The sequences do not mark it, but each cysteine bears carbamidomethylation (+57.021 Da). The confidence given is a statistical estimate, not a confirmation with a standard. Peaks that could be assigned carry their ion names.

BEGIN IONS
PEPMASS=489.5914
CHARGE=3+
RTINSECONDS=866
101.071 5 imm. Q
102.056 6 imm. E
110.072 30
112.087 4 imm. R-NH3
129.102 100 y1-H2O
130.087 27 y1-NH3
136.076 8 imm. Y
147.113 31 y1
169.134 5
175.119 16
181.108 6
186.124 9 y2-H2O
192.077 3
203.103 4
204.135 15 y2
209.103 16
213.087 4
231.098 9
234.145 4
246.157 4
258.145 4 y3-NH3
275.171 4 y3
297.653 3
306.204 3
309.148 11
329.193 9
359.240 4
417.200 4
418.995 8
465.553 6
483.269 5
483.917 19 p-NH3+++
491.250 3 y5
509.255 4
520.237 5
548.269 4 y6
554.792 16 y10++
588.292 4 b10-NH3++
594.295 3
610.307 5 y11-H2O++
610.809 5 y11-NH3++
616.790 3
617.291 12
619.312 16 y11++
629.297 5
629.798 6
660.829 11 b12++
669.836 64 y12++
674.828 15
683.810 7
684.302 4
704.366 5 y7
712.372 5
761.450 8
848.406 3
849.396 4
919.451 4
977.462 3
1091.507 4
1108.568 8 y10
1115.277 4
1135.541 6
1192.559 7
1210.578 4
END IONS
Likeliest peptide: KTEYQLRGESAGK
Reliability: 0.99
Could also be: -
PTMs: none
Formula: C62H103N19O22
Calculated mass: 1465.7525 Da
Mass error: -0.1 ppm
Intensity explained: 58%
Cleavages seen: 9 of 12
Order taken from the database: Y4-L6, E9-S10

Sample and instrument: Protease: trypsin. Mass spectrometer: Q Exactive HF-X.